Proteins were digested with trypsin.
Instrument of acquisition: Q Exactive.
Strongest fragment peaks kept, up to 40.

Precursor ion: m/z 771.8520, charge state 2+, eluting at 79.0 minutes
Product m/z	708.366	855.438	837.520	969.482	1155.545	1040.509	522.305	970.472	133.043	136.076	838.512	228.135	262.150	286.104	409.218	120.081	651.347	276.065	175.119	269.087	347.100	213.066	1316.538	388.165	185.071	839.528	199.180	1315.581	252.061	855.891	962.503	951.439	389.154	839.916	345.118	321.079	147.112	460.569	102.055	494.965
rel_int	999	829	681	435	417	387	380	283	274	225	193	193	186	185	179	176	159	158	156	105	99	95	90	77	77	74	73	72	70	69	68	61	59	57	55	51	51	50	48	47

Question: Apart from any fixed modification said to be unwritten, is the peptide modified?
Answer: Modified: yes (carbamidomethylation on C4).

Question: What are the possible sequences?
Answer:
#1 GGLC[Carbamidomethyl]DANFGELFSR (99%)

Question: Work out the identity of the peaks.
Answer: y6 708.37; y7 855.44; y8 969.48; y10 1155.55; y9 1040.51; y4 522.31; immonium C(cam) 133.04; b3 228.14; y2 262.15; y3 409.22; immonium F 120.08; y5 651.35; int(C[Carbamidomethyl]D) 276.07; y1 175.12; int(C[Carbamidomethyl]DA) 347.10; b4 388.17; y11 1315.58; immonium E 102.06

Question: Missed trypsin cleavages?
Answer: It has none.

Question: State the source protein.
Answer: Dynein heavy chain at 16F (Dhc16F, Q9VWZ3), residues 3996 to 4009.